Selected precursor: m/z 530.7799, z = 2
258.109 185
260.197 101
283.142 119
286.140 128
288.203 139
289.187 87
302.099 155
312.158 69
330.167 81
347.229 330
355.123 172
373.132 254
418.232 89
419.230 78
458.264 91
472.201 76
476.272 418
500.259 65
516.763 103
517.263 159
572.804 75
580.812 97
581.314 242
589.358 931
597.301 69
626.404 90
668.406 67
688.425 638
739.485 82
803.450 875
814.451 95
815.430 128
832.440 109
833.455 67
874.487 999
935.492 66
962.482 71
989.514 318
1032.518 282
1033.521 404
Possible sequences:
1) ADADVLESIK, weak, 50%
2) ADADVIESIK, weak, 50%
I/L variants: identical fragment masses.
Observed mass: 1059.545 Da
Fragment ions (first sequence): b_3 = 258.109 | y_2 = 260.197 | int ADV = 286.140 | int DAD = 302.099 | int LES = 330.167 | y_3 = 347.229 | b_4-18 = 355.123 | b_4 = 373.132 | y_4-18 = 458.264 | b_5 = 472.201 | y_4 = 476.272 | y_5 = 589.358 | y_6 = 688.425 | y_7 = 803.450 | y_8 = 874.487 | y_9 = 989.514

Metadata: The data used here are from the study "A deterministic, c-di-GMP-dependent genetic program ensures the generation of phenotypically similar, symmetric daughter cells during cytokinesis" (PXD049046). The material is from Myxococcus xanthus. Recorded for this sample: material: cells; treatment: biotin 100 µM and cephalexin 35 µg/ml; time: 4 h; medium: 1% CTT liquid medium; extract: streptavidin enrichment of biotinylated proteins, on-bead tryptic digest. enzyme=trypsin. Spectra were recorded on Orbitrap Exploris 480 using HCD fragmentation.